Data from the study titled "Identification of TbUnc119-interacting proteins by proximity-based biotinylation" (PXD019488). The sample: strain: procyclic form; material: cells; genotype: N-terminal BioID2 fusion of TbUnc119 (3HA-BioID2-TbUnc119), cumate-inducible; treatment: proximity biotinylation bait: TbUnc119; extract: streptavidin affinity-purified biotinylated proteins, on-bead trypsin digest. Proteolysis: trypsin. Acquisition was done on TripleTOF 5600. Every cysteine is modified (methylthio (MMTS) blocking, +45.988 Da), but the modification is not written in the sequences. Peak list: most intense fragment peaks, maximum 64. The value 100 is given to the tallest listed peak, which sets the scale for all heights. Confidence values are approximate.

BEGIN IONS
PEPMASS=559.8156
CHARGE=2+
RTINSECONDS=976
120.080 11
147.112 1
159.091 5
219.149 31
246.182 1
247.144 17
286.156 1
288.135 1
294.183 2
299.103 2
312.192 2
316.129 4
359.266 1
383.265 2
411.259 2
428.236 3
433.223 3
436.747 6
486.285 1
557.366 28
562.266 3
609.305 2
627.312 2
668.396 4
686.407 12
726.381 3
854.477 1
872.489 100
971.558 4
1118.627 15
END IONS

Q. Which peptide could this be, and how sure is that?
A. FVWEPTLVK, firm, 99%

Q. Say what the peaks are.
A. imm(F) = 120.080 | y1 = 147.112 | imm(W) = 159.091 | a2 = 219.149 | y2 = 246.182 | b2 = 247.144 | internal-VW = 286.156 | internal-WE-CO = 288.135 | internal-PTL-H2O = 294.183 | internal-PTL = 312.192 | internal-WE = 316.129 | y3 = 359.266 | internal-PTLV = 411.259 | y7-NH3²⁺ = 428.236 | b3 = 433.223 | y7²⁺ = 436.747 | y8²⁺ = 486.285 | y5 = 557.366 | b4 = 562.266 | y6-H2O = 668.396 | y6 = 686.407 | y7-H2O = 854.477 | y7 = 872.489 | y8 = 971.558 | precursor = 1118.627

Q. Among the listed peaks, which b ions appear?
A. b2, b3 and b4.